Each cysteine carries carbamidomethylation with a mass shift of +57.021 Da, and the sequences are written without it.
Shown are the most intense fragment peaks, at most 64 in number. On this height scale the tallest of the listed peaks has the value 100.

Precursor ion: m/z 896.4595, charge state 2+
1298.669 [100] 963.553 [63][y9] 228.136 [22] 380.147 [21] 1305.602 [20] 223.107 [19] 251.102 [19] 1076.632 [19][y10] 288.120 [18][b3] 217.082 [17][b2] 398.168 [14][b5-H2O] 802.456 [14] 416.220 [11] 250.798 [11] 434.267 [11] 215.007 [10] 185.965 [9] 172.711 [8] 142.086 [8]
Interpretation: TDAAGDGQIPTLFASISK (90%)
Chemical formula: C78H126N20O28
Theoretical neutral mass: 1790.9050 Da
Error: -0.3 ppm
Intensity explained: 32%
Backbone bonds with an ion: 4 of 17
Measured neutral mass: 1790.904 Da
Residues whose order the peaks leave open: T1-D2, A4-Q8, P10-K18

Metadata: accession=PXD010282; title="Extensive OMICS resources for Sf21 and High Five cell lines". The study's record names Spodoptera frugiperda and Trichoplusia ni. Experimental condition: strain: High Five; material: cells; extract: tryptic peptides, high pH reversed-phase prefractionated; method: MaxQuant Andromeda peak list, HCD FTMS. Proteins were subjected to digestion with trypsin. Where isotope peaks gave a fragment's charge, it was converted to its singly charged m/z.